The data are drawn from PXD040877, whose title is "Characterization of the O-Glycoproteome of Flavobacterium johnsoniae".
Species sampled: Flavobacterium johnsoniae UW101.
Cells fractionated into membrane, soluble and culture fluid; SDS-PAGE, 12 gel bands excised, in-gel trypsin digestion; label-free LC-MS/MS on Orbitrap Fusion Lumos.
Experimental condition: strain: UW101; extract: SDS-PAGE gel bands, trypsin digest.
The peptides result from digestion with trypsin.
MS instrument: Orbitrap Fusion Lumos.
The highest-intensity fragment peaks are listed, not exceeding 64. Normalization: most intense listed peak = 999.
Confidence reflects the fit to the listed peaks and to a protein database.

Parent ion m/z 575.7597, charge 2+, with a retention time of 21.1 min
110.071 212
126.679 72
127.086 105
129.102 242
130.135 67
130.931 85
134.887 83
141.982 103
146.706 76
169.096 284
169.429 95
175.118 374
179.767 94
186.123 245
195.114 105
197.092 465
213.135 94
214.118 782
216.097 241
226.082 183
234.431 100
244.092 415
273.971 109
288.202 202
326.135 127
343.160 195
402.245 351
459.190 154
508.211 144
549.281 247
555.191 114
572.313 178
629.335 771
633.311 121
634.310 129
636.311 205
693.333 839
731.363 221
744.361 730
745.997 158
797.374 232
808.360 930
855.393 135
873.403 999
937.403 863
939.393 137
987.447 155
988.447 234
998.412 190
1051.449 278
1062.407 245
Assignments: 175.118: y1 +R; 288.202: y2 +L; 402.245: y3 +N; 549.281: y4 +M[Oxidation]; 636.311: y5 +S; 693.333: y6 +G; 808.360: y7 +D; 937.403: y8 +E; 1051.449: y9 +N; 214.118: b2 +VN; 343.160: b3 +E; 572.313: y5-CH4SO; 629.335: y6-CH4SO; 744.361: y7-CH4SO; 873.403: y8-CH4SO; 987.447: y9-CH4SO; 197.092: b2-NH3; 326.135: b3-NH3; 186.123: a2; 216.097: internal-NE-CO; 226.082: internal-NE-H2O; 244.092: internal-NE
Sequences that fit: {"VNEDGSM[Oxidation]NLR": 0.99}
Chemical formula: C44H75N15O19S | Calculated monoisotopic mass: 1149.5084 Da | Error: -3.1 ppm | Matched intensity: 70% | Bond coverage: 9 of 9 | Protein's organism: Flavobacterium johnsoniae | Residues the ladder does not order: none